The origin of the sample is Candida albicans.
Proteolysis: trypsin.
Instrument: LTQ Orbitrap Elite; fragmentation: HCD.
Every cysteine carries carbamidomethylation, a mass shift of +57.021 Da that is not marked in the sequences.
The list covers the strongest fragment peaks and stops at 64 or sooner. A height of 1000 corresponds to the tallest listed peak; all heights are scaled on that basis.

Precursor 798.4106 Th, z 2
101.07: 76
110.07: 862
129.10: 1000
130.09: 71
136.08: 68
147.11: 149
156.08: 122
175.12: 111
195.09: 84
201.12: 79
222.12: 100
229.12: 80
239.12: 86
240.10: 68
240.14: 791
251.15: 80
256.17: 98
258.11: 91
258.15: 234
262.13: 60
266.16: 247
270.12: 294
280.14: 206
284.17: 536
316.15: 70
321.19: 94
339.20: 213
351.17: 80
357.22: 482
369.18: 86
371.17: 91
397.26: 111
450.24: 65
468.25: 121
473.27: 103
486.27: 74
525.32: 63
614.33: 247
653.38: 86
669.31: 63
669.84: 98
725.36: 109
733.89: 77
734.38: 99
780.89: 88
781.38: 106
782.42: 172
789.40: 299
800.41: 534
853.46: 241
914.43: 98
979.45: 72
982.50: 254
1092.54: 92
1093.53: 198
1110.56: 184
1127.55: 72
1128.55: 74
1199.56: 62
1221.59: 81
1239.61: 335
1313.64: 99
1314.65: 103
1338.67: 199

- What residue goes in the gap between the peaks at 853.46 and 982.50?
  Peak-to-peak difference 129.04; matches glutamate (E), residue mass 129.04.

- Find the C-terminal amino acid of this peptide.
  Lysine (K)

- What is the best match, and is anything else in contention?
  EKVEQEAEQQIHK
Reliability: confident

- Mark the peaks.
  y1 +K = 147.11, y2 +H = 284.17, y3 +I = 397.26, y4 +Q = 525.32, y5 +Q = 653.38, y6 +E = 782.42, y7 +A = 853.46, y8 +E = 982.50, y9 +Q = 1110.56, y10 +E = 1239.61, y11 +V = 1338.67, y11++ = 669.84, y12++ +K = 733.89, b2 +EK = 258.15, b3 +V = 357.22, b10 = 1199.56, b12++ +IH = 725.36, y1-H2O = 129.10, y1-NH3 = 130.09, y2-H2O = 266.16, y9-H2O = 1092.54, y9-NH3 = 1093.53, y10-H2O = 1221.59, b2-H2O = 240.14, b3-H2O = 339.20, b4-H2O = 468.25, precursor-H2O++ = 789.40, internal VE-CO = 201.12, internal VE = 229.12, internal EQ-H2O = 240.10, internal IH = 251.15, internal EQ = 258.11, immonium Q = 101.07, immonium H = 110.07

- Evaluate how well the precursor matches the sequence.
  The m/z should be 798.4048 in theory, so the error is +7.2 ppm.

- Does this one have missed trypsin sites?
  The chain stayed uncut after K2, which makes 1.